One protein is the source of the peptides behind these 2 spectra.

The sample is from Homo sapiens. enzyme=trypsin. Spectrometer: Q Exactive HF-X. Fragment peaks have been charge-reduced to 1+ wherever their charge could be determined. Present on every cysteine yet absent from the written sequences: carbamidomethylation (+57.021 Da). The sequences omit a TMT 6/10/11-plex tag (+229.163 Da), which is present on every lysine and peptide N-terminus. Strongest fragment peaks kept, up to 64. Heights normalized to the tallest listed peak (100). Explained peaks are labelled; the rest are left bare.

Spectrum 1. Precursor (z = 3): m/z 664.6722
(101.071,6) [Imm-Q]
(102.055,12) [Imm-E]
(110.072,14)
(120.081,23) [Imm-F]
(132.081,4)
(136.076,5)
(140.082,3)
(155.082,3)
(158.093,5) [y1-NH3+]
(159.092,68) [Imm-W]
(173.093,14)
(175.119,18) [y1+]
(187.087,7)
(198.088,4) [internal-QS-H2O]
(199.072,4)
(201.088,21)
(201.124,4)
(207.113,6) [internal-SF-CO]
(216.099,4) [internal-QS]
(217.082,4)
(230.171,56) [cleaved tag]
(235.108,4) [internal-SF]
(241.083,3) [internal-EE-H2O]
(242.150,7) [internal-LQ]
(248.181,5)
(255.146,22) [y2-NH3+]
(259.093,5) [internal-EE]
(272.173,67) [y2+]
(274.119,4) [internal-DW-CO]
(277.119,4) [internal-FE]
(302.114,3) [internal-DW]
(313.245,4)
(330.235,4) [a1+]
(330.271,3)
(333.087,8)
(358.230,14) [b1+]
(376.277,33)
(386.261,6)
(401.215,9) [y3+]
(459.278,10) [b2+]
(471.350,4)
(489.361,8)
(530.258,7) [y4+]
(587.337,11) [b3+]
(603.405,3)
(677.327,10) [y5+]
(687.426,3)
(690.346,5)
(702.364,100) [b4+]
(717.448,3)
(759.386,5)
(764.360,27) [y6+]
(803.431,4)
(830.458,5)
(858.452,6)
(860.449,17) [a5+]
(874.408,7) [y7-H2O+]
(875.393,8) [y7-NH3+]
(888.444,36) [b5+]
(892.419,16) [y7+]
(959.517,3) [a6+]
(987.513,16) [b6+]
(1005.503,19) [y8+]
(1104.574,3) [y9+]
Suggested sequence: QTQDWVLQSFEEPR (0.99)

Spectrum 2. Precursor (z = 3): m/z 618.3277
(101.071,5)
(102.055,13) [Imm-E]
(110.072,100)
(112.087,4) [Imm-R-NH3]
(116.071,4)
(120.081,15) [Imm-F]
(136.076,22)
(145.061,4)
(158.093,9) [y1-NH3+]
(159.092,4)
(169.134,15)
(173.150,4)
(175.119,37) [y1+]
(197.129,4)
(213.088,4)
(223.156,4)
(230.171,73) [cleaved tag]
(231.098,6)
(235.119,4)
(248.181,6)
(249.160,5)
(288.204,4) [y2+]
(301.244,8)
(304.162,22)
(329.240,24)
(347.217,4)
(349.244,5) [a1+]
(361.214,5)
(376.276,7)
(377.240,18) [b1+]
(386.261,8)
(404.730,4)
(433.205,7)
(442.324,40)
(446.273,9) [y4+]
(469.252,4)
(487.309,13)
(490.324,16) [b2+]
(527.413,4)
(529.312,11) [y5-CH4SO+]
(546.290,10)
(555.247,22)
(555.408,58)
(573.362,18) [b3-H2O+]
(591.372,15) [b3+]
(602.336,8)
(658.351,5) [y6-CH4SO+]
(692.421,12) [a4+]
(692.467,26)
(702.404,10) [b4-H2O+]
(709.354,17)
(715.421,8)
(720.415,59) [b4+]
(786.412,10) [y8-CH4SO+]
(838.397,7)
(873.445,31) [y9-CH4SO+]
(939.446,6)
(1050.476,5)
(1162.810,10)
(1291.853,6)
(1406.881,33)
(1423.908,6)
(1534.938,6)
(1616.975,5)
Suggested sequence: FITEPVSGAEM[Oxidation]GTLR (0.99)

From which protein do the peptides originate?
Cingulin (CGN, Q9P2M7).

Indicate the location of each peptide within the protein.
FITEPVSGAEMGTLR (22-36), QTQDWVLQSFEEPR (268-281).

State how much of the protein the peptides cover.
Residues covered: 29; residues in the protein: 1203; coverage: 2%.